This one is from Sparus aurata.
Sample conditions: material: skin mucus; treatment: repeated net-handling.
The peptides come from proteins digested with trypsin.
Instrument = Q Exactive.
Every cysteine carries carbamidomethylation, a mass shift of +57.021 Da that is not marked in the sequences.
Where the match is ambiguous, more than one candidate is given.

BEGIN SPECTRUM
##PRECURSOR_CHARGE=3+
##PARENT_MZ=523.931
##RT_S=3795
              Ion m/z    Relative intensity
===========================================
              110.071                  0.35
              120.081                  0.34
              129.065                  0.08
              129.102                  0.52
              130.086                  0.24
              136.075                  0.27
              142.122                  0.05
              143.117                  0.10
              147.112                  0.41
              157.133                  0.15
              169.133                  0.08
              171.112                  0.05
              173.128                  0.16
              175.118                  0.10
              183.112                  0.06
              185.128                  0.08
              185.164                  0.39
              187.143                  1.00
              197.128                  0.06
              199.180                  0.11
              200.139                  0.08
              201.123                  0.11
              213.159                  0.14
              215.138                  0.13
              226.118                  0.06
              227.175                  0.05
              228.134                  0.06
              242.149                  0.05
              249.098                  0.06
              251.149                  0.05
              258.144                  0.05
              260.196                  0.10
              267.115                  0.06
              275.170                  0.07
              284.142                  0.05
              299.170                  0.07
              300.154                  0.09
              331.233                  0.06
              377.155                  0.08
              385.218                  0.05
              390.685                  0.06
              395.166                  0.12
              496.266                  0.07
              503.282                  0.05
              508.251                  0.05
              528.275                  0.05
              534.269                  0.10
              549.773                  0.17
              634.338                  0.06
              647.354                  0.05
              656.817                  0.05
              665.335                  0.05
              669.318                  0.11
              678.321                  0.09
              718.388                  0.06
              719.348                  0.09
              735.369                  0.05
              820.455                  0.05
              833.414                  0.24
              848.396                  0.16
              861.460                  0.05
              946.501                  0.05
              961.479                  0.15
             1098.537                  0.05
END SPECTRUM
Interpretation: TIEQHIESEGDALK [99%]
Elemental formula: C66H108N18O26
Bonds covered: 9 of 13
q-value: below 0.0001
Neutral mass: 1568.771 Da
Stretches of unproven order: T1-I2, E3-Q4, S8-E9, G10-D11
Annotation:
m/z 147.112: y1
m/z 260.196: y2
m/z 331.233: y3
m/z 503.282: y5
m/z 719.348: y7
m/z 848.396: y8
m/z 961.479: y9
m/z 1098.537: y10
m/z 549.773: y10(2+)
m/z 678.321: y12(2+)
m/z 215.138: b2
m/z 129.102: y1-H2O
m/z 130.086: y1-NH3
m/z 669.318: y12-H2O(2+)
m/z 197.128: b2-H2O
m/z 833.414: b7-H2O
m/z 187.143: a2
m/z 157.133: internal AL-CO
m/z 185.128: internal AL
m/z 251.149: internal HI
m/z 300.154: internal DAL
m/z 377.155: internal EQH-H2O
m/z 395.166: internal EQH
m/z 508.251: internal IEQH
m/z 110.071: imm(H)